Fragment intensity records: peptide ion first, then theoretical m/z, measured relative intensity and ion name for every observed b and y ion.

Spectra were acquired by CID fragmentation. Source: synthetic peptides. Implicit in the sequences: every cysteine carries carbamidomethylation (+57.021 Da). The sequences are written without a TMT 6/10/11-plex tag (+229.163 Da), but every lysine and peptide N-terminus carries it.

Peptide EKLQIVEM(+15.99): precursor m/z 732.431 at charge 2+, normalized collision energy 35
295.10	30	y2
359.21	40	b1
394.16	30	y3
479.31	404	b4^2
507.25	20	y4
535.85	807	b5^2
585.39	676	b6^2
635.31	20	y5
649.91	999	b7^2
716.47	81	b2
829.55	61	b3
957.61	111	b4
1070.70	161	b5
1169.77	182	b6
1298.81	50	b7

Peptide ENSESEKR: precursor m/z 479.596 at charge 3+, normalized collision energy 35
175.12	109	y1
266.69	977	y2^2
331.21	43	y3^2
359.21	87	b1
374.73	999	y4^2
439.25	43	y5^2
473.26	261	b2
532.38	54	y2
539.79	152	y7^2
560.29	130	b3
631.84	597	b7^2
661.42	65	y3
689.33	434	b4
748.45	11	y4
776.36	33	b5
877.49	33	y5
905.40	239	b6

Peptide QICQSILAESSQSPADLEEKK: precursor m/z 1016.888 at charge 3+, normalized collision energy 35
358.23	170	b1
367.27	130	y2^2
376.28	170	y1
431.79	150	y3^2
471.31	280	b2
496.31	80	y4^2
552.86	999	y5^2
610.37	120	y6^2
631.34	190	b3
645.89	40	y7^2
694.41	549	y8^2
733.53	170	y2
737.93	470	y9^2
759.40	200	b4
801.96	90	y10^2
845.47	190	y11^2
846.43	390	b5
862.58	190	y3
888.99	539	y12^2
953.51	240	y13^2
959.52	689	b6
989.03	470	y14^2
991.62	210	y4
1045.57	290	y15^2
1072.60	559	b7
1102.11	80	y16^2
1104.70	280	y5
1143.64	350	b8
1145.63	240	y17^2
1209.66	70	y18^2
1219.73	140	y6
1272.68	480	b9
1289.68	290	y19^2
1290.77	160	y7
1337.19	230	b20^2
1346.22	320	y20^2
1359.71	150	b10
1387.82	799	y8
1446.75	779	b11
1474.85	260	y9
1574.80	100	b12
1602.91	30	y10
1661.84	130	b13
1689.94	50	y11
1758.89	10	b14
1776.97	40	y12
1829.93	10	b15
1906.02	30	y13
1944.95	150	b16
1977.05	20	y14

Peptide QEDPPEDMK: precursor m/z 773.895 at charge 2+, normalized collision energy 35
358.23	30	b1
376.28	20	y1
487.27	40	b2
507.32	160	y2
530.76	10	y7^2
602.30	999	b3
622.34	20	y3
751.39	50	y4
848.44	20	y5
925.45	10	b6
945.49	759	y6
1040.47	90	b7
1060.52	20	y7
1171.51	10	b8
1189.56	10	y8